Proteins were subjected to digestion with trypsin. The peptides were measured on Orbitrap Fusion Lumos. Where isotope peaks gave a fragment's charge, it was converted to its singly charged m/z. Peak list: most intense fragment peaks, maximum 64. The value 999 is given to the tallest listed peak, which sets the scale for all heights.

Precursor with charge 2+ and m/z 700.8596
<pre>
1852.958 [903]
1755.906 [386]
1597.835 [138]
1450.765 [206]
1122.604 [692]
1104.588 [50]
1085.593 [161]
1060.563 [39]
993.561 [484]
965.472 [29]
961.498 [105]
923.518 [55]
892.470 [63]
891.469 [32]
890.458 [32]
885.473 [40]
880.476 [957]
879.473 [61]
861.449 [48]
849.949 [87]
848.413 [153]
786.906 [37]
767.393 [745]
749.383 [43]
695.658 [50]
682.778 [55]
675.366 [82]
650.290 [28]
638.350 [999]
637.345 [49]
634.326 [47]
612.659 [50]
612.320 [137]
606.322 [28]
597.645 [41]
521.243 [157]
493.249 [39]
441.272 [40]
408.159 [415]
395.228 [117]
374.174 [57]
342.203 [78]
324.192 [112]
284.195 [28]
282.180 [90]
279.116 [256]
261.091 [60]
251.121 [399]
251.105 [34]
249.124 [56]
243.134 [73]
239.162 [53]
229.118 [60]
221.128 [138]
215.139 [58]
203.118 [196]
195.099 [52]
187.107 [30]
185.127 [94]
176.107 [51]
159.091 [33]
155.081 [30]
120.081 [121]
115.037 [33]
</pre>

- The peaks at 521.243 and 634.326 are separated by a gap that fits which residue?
  Subtraction gives 113.083, which matches the residue mass of leucine or isoleucine (L/I) (113.084).

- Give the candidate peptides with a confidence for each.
  1) FMELLEPLNER(+10.01) - 99%

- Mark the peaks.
  185.127 (y1); 638.350 (y5); 767.393 (y6); 880.476 (y7); 993.561 (y8); 1122.604 (y9); 279.116 (b2); 408.159 (b3); 521.243 (b4); 634.326 (b5); 749.383 (y6-H2O); 1104.588 (y9-H2O); 251.121 (a2); 493.249 (a4); 215.139 (internal EL-CO); 243.134 (internal EL); 261.091 (internal ME); 374.174 (internal MEL); 120.081 (Imm-F)